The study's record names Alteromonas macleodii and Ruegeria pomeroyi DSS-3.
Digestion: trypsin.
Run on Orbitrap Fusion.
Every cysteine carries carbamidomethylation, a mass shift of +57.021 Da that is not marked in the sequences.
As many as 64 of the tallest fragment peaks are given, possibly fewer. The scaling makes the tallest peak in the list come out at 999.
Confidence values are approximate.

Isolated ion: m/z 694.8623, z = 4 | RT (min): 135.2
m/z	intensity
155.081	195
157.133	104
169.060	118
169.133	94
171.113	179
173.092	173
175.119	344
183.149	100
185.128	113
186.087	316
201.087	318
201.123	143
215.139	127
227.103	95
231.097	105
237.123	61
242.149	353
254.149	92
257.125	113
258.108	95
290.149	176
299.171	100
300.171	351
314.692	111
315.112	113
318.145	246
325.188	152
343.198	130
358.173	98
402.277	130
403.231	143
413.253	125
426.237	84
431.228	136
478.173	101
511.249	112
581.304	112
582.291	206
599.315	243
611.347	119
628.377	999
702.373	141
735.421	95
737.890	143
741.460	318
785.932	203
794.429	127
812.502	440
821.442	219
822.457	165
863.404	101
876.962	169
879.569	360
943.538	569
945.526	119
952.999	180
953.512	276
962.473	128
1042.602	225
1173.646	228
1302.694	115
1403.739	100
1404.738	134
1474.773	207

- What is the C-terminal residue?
  Arginine, R.

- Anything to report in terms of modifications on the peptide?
  None to report.

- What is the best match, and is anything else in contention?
  AGITANAICPGYIATEMVMAIPEKVR
Estimated confidence: secure

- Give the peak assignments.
  y5 628.377
y8 943.538
y7 812.502
b3 242.149
y1 175.119
y6 741.460
int(AN) 186.087
int(PGY) 318.145
b7 599.315
y10 1173.646
y9 1042.602
y13 1474.773
b7-NH3 582.291
int(PG) 155.081
y17++ 952.999
int(GI) 171.113
int(TA) 173.092
b4-H2O 325.188
y13++ 737.890
y12++ 702.373
int(PGYI) 431.228
y12 13C 1404.738
b4 343.198
y3 402.277
y14++ 794.429
int(IT) 215.139
y5-NH3 611.347
y11 1302.694
int(ANA) 257.125
int(AI) 185.128
int(CPG) 315.112
b7-H2O 581.304
b6-NH3 511.249
y5++ 314.692
int(TE) 231.097
int(AI-CO) 157.133
int(CPGY) 478.173
y12 1403.739
int(NAI) 299.171
int(TANA) 358.173
int(PE) 227.103